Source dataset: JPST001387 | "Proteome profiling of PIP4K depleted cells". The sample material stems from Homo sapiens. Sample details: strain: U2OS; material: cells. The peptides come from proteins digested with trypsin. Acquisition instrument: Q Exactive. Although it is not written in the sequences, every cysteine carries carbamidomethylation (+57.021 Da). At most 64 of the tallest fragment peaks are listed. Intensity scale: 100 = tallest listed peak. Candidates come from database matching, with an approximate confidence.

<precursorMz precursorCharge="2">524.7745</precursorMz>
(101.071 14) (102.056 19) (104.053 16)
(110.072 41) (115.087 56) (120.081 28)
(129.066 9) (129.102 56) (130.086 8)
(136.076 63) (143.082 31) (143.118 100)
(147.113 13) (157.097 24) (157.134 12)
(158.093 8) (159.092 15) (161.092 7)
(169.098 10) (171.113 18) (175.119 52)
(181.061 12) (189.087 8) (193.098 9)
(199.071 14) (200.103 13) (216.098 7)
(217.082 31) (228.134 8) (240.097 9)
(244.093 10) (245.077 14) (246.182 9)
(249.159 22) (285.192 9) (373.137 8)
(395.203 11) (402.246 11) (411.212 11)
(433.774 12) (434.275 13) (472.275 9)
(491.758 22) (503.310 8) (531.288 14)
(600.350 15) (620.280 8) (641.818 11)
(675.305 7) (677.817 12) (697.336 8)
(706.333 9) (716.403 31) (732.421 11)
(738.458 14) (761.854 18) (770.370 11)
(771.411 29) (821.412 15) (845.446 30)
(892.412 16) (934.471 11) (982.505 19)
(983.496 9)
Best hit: GVAPDHPEVK
Chance of being right: 65%
Not ruled out: none close
Annotation: 147.113 [y1]; 246.182 [y2]; 472.275 [y4]; 821.412 [y7]; 411.212 [y7++]; 157.097 [b2]; 228.134 [b3]; 130.086 [y1-NH3]; 129.102 [a2]; 102.056 [E immonium]; 110.072 [H immonium]